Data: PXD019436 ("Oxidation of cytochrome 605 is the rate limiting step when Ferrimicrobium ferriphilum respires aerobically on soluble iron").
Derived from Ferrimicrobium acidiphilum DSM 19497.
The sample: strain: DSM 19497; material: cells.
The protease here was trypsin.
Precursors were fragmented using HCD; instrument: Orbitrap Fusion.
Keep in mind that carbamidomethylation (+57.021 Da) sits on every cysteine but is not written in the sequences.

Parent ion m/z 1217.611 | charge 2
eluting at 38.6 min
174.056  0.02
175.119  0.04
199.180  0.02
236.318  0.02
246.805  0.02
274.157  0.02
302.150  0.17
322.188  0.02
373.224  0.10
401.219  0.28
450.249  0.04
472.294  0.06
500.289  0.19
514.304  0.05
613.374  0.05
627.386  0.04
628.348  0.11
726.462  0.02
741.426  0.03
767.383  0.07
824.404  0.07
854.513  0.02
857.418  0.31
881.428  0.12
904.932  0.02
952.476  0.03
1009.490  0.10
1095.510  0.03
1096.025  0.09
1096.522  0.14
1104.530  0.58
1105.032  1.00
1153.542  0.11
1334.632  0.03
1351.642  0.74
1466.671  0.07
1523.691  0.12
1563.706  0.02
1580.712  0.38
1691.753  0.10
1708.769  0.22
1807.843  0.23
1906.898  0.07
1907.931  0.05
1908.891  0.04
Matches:
  IIPGFVVQGGDPTGSGAGGPGYQFR, 99%
Mods: none
Explained intensity: 87%
Backbone bonds with an ion: 18 of 24
Protein's organism: Ferrimicrobium acidiphilum
Explained peaks:
174.056  0.02 ?
175.119  0.04 y1
199.180  0.02 a2
236.318  0.02 ?
246.805  0.02 ?
274.157  0.02 ?
302.150  0.17 int(PGF)
322.188  0.02 y2
373.224  0.10 ?
401.219  0.28 int(PGFV)
450.249  0.04 y3
472.294  0.06 ?
500.289  0.19 int(PGFVV)
514.304  0.05 ?
613.374  0.05 ?
627.386  0.04 b6
628.348  0.11 int(PGFVVQ)
726.462  0.02 b7
741.426  0.03 ?
767.383  0.07 y6
824.404  0.07 y7
854.513  0.02 b8
857.418  0.31 ?
881.428  0.12 y8
904.932  0.02 ?
952.476  0.03 y9
1009.490  0.10 y10
1095.510  0.03 y23-H2O++
1096.025  0.09 y23-NH3++
1096.522  0.14 y11
1104.530  0.58 y23++
1105.032  1.00 y23++ isotope
1153.542  0.11 y12
1334.632  0.03 y14-NH3
1351.642  0.74 y14
1466.671  0.07 y15
1523.691  0.12 y16
1563.706  0.02 y17-NH3
1580.712  0.38 y17
1691.753  0.10 y18-NH3
1708.769  0.22 y18
1807.843  0.23 y19
1906.898  0.07 y20
1907.931  0.05 ?
1908.891  0.04 ?